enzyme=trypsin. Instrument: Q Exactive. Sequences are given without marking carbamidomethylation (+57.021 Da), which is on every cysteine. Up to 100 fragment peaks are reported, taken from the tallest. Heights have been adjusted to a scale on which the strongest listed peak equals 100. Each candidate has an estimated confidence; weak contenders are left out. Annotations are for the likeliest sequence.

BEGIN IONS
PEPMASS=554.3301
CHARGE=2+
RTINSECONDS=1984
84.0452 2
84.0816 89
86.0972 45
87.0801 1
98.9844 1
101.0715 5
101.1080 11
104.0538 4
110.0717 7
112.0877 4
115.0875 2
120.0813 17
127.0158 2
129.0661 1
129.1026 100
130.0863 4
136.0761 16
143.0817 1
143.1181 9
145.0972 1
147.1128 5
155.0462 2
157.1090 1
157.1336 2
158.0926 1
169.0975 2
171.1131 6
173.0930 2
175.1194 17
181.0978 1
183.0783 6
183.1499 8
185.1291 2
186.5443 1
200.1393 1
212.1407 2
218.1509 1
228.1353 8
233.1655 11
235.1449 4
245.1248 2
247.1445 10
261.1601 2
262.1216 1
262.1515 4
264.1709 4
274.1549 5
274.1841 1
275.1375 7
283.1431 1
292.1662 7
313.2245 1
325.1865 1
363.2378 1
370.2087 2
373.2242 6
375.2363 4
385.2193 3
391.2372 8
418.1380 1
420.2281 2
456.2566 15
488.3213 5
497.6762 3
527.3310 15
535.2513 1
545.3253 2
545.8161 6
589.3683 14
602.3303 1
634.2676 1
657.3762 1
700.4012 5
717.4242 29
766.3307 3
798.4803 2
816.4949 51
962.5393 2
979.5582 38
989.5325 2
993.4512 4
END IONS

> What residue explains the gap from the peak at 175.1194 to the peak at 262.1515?
Delta = 87.0321; match: serine (S) (residue mass 87.0320).

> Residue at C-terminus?
R, that is, arginine.

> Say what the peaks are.
175.1194 -> y(1), 262.1515 -> y(2), 375.2363 -> y(3), 488.3213 -> y(4), 589.3683 -> y(5), 717.4242 -> y(6), 816.4949 -> y(7), 979.5582 -> y(8), 292.1662 -> b(2), 391.2372 -> b(3), 157.1090 -> y(1)-H2O, 158.0926 -> y(1)-NH3, 245.1248 -> y(2)-NH3, 700.4012 -> y(6)-NH3, 798.4803 -> y(7)-H2O, 962.5393 -> y(8)-NH3, 274.1549 -> b(2)-H2O, 275.1375 -> b(2)-NH3, 373.2242 -> b(3)-H2O, 602.3303 -> b(5)-H2O, 101.1080 -> a(1), 264.1709 -> a(2), 363.2378 -> a(3), 545.3253 -> precursor-H2O(2+), 545.8161 -> precursor-NH3(2+), 200.1393 -> int VQ-CO, 228.1353 -> int VQ, 84.0452 -> Q-NH3 immonium, 84.0816 -> K-NH3 immonium, 86.0972 -> L/I immonium, 101.0715 -> Q immonium, 112.0877 -> R-NH3 immonium, 136.0761 -> Y immonium

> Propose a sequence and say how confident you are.
KYVQTLLSR, near certain

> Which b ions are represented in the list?
b2 and b3.

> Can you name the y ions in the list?
y1, y2, y3, y4, y5, y6, y7 and y8.

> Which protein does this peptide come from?
Polysaccharide biosynthesis protein CapD (Pden_0093, A1AY66), residues 19 to 27.